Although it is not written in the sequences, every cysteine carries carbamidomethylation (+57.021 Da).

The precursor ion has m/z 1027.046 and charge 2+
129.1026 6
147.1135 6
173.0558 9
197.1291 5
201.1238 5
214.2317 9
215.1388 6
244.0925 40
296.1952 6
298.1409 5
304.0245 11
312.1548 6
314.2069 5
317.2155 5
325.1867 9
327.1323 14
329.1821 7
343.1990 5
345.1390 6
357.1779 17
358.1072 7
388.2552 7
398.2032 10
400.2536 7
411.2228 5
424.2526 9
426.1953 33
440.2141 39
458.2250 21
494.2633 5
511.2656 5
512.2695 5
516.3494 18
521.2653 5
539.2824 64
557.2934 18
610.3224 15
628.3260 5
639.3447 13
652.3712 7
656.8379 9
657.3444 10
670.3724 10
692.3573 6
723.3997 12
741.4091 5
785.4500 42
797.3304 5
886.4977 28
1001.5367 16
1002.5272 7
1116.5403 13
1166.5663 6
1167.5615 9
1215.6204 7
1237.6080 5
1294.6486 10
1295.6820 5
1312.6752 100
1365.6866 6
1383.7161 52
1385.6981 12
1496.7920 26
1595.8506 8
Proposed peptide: DGALTVIAPVDDTPGDKAGLK (confident)
Modified residues: none | Molecular formula: C89H149N23O32 | Theoretical neutral mass: 2052.0739 Da | Matched intensity: 76% | Bond coverage: 17 of 20 | Neutral mass: 2052.077 Da
Interpreted peaks:
m/z 129.1026: y1-H2O+
m/z 147.1135: y1+
m/z 173.0558: b2+
m/z 197.1291: internal PV
m/z 201.1238: internal TV
m/z 215.1388: internal LT
m/z 244.0925: b3+
m/z 296.1952: internal LTV-H2O
m/z 312.1548: internal PVD
m/z 314.2069: internal LTV
m/z 317.2155: y3+
m/z 329.1821: a4+
m/z 343.1990: internal GALT
m/z 357.1779: b4+
m/z 388.2552: y4+
m/z 398.2032: internal PGDK
m/z 440.2141: b5-H2O+
m/z 458.2250: b5+
m/z 516.3494: y5+
m/z 539.2824: b6-H2O+
m/z 557.2934: b6+
m/z 652.3712: b7-H2O+
m/z 656.8379: y13++
m/z 657.3444: y13++ isotope
m/z 670.3724: b7+
m/z 692.3573: y14++
m/z 723.3997: b8-H2O+
m/z 741.4091: b8+
m/z 785.4500: y8+
m/z 886.4977: y9+
m/z 1001.5367: y10+
m/z 1116.5403: y11+
m/z 1215.6204: y12+
m/z 1294.6486: y13-H2O+
m/z 1312.6752: y13+
m/z 1365.6866: b14+
m/z 1383.7161: y14+
m/z 1496.7920: y15+
m/z 1595.8506: y16+

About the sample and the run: The sample under study is from Helicobacter cinaedi CCUG 18818 = ATCC BAA-847. The peptides come from proteins digested with trypsin. These spectra were measured on Q Exactive HF.